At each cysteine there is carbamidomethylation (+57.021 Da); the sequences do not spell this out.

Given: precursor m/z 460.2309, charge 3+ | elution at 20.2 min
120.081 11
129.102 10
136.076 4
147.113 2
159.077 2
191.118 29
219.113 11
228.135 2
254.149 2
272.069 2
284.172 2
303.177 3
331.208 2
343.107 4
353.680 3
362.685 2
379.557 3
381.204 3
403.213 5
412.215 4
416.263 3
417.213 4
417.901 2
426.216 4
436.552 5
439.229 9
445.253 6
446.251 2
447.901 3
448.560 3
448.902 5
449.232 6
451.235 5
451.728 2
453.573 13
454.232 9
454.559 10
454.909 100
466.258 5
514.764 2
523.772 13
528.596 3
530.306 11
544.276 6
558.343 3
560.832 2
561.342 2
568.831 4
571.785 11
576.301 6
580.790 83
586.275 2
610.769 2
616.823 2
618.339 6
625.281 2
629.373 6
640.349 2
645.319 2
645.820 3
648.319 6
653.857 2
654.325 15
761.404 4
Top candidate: AFNDSSTLMKHK, confident
PTMs: none; Monoisotopic mass: 1377.6711 Da; Matched intensity: 44%; Order taken from the database: S5-K10
Assigned peaks: 120.081 -> imm F | 129.102 -> y1-18 | 147.113 -> y1 | 191.118 -> a2 | 219.113 -> b2 | 284.172 -> y2 | 436.552 -> y11^3+ | 454.232 -> precursor-18^3+ | 454.559 -> precursor-17^3+ | 466.258 -> y8^2+ | 514.764 -> y9-18^2+ | 523.772 -> y9^2+ | 571.785 -> y10-18^2+ | 580.790 -> y10^2+ | 645.319 -> y11-18^2+ | 645.820 -> y11-18^2+ M+1 | 654.325 -> y11^2+

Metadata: The sample: run type: standard. Fragmented using HCD. Sample: chemically synthesised peptides.